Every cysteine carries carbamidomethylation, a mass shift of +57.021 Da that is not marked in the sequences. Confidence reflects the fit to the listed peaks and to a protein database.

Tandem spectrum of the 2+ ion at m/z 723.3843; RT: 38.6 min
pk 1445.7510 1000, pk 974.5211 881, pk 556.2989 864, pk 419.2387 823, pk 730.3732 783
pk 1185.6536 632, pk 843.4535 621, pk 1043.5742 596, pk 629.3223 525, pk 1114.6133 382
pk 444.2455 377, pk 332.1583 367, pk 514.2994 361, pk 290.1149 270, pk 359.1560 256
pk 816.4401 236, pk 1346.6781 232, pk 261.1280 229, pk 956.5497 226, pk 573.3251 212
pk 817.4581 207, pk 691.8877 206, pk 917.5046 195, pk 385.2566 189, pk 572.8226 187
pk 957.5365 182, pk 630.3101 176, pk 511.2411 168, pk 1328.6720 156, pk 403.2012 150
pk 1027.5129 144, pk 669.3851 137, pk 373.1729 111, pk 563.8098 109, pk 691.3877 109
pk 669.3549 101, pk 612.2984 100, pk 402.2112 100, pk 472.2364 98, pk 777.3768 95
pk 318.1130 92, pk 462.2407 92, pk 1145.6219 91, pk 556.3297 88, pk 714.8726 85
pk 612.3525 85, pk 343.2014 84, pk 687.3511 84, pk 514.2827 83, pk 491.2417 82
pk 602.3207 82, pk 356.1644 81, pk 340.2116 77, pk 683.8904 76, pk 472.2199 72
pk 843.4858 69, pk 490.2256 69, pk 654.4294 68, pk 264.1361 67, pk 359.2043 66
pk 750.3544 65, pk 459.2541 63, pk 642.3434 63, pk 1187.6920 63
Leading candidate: LM[Oxidation]AASLLTDEPLR
Match confidence: 0.99
Close rivals: n/a
Modified residues: oxidation on M2
Chemical formula: C62H108N16O21S
Calculated monoisotopic mass: 1444.7596 Da
Error: -3.8 ppm
Explained intensity: 41%
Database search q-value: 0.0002
Neutral mass: 1444.754 Da
Labelled peaks: 261.1280 b2; 290.1149 int. M[Oxidation]AA; 332.1583 b3; 385.2566 y3; 403.2012 b4; 462.2407 a5; 472.2199 b5-H2O; 490.2256 b5; 514.2994 y4; 612.2984 y5-NH3; 629.3223 y5; 691.3877 precursor-CH4SO++; 714.8726 precursor-NH3++; 730.3732 y6; 817.4581 b8; 843.4535 y7; 956.5497 y8; 1043.5742 y9; 1114.6133 y10; 1185.6536 y11

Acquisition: The sample material stems from Caulobacter vibrioides NA1000. Conditions of this sample: strain: NA1000; material: whole cells. The peptides come from proteins digested with trypsin. Measurements were performed with timsTOF Pro as the instrument.